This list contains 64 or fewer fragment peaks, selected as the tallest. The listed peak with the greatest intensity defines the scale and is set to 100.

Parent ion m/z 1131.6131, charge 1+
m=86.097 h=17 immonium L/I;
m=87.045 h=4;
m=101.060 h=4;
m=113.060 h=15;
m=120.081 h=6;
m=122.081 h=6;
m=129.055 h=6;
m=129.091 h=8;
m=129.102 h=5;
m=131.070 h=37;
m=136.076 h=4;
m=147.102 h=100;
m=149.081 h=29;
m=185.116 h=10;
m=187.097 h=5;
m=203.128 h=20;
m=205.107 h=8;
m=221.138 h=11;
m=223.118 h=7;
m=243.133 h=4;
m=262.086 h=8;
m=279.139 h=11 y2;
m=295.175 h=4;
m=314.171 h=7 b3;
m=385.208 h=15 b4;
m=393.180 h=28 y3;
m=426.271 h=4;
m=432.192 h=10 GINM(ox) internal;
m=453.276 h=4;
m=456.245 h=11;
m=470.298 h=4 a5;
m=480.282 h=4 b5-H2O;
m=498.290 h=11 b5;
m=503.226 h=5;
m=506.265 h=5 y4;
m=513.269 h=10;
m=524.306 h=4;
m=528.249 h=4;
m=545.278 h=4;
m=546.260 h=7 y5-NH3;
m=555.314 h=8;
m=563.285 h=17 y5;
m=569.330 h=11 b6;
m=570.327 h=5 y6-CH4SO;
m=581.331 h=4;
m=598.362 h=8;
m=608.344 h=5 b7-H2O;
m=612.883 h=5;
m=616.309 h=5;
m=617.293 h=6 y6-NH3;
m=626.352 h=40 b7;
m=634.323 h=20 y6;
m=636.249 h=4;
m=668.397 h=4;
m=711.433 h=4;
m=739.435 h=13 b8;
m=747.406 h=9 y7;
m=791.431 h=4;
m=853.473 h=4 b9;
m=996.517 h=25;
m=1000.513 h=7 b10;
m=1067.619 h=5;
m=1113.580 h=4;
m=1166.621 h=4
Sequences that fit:
1) AELALAGINM(ox)L, firm, 99%
Mods: oxidation on M10
Calculated mass: 1130.6005 Da
Mass error: +4.7 ppm
Matched intensity: 37%
Observed mass: 1130.606 Da

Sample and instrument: The material is from Homo sapiens. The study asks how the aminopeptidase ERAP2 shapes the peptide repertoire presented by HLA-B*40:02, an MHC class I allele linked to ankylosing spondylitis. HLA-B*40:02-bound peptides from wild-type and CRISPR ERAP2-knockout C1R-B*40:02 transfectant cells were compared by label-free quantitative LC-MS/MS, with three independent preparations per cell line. Recorded for this sample: strain: HMy2.C1R transfected with HLA-B*40:02; material: B lymphoblastoid cells; extract: HLA class I-bound peptides (W6/32 immunoaffinity, acid elution). Prep note: protease digestion skipped. Peptides were fragmented with HCD and the spectra were recorded on Q Exactive.